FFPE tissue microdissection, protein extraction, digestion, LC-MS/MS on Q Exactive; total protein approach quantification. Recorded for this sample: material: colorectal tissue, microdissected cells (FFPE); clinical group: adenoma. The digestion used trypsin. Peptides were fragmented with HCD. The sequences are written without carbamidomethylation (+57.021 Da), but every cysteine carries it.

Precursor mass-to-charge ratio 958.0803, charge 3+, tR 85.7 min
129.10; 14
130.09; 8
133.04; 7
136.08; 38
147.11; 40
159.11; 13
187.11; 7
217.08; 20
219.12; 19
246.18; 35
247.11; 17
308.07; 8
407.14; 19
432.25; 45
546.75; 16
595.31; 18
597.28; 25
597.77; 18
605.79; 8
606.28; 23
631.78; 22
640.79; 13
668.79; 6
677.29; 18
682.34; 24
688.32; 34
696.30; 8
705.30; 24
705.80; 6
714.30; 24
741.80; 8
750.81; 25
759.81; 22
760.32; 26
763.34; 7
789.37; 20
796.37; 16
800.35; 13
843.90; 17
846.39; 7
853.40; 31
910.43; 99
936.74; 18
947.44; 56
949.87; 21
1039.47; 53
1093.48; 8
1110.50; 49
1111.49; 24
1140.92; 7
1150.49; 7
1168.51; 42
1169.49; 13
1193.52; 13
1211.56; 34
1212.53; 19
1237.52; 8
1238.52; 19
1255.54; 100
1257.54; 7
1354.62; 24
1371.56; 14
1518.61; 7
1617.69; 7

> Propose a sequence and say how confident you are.
SVTREDTGTYTCM[Oxidation]VSEEGGNSYGEVK
P(correct): 0.99

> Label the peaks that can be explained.
129.10 y1-H2O+, 130.09 y1-NH3+, 133.04 immonium C(cam), 136.08 immonium Y, 147.11 y1+, 159.11 a2+, 187.11 b2+, 217.08 int(DT), 246.18 y2+, 308.07 int(CM[Oxidation]), 407.14 int(CM[Oxidation]V), 432.25 y4+, 546.75 b10-H2O++, 595.31 y5+, 597.28 b11-H2O++, 597.77 b11-NH3++, 606.28 b11++, 677.29 b12-H2O++, 682.34 y6+, 688.32 b6+, 750.81 b13-H2O++, 759.81 b13++, 760.32 b13++ isotope, 789.37 b7+, 796.37 y7+, 800.35 b14-H2O++, 846.39 b8+, 853.40 y8+, 910.43 y9+, 947.44 b9+, 1039.47 y10+, 1093.48 b10-NH3+, 1110.50 b10+, 1168.51 y11+, 1211.56 b11+, 1237.52 y12-H2O+, 1238.52 y12-NH3+, 1255.54 y12+, 1354.62 y13+, 1518.61 b13+, 1617.69 b14+

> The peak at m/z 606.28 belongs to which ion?
Peak m/z 606.28 -> b11++: the first 11 residues (SVTREDTGTYT), charge 2+.

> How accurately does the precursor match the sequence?
Since the calculated m/z is 958.0798, the error works out to +0.6 ppm.

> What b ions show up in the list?
b2, b6, b7, b8, b9, b10, b11, b13 and b14.

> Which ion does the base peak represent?
Peak m/z 1255.54 -> y12+: the last 12 residues (SEEGGNSYGEVK), charge 1+.